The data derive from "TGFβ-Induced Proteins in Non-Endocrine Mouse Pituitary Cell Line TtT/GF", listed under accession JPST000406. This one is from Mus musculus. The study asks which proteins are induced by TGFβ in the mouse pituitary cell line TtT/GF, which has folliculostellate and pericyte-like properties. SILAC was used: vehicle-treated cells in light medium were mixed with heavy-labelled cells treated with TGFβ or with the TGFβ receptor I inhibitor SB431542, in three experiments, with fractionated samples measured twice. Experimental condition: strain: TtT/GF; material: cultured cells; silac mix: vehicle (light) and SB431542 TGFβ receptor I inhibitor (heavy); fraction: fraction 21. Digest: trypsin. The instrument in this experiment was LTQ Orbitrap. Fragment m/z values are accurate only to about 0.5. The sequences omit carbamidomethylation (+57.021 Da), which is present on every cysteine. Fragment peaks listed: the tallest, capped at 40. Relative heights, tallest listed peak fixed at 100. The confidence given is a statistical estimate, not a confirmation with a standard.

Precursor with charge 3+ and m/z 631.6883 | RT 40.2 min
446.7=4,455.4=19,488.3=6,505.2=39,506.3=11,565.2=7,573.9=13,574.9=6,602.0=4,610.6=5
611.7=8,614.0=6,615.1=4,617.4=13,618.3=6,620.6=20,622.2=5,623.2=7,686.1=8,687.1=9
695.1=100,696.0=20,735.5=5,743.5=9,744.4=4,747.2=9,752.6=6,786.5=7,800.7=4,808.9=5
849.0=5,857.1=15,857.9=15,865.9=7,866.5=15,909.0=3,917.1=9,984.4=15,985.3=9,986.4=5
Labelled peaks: y5 (623.2), y8 +PTY (984.4), y9++ +R(+6.02) (573.9), y11++ +IE (695.1), y13++ +LD (808.9), y14++ +N (865.9), b4 (505.2), b6 +IE (747.2), b7++ +R(+6.02) (455.4), b12++ or y12-H2O++ (743.5), b14++ or y14-H2O++ (857.1), b4 M+1 (506.3), y8 M+1 (985.3)
Candidate peptides:
- R(+6.02)NLDIER(+6.02)PTYTNLNR(+6.02) 99%
Modifications: a heavy SILAC label on R1, a heavy SILAC label on R7 and a heavy SILAC label on R15; Calculated mass: 1892.0362 Da; Precursor error: +3.6 ppm; Explained intensity: 55%; Bond coverage: 6 of 14; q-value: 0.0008; Observed mass: 1892.043 Da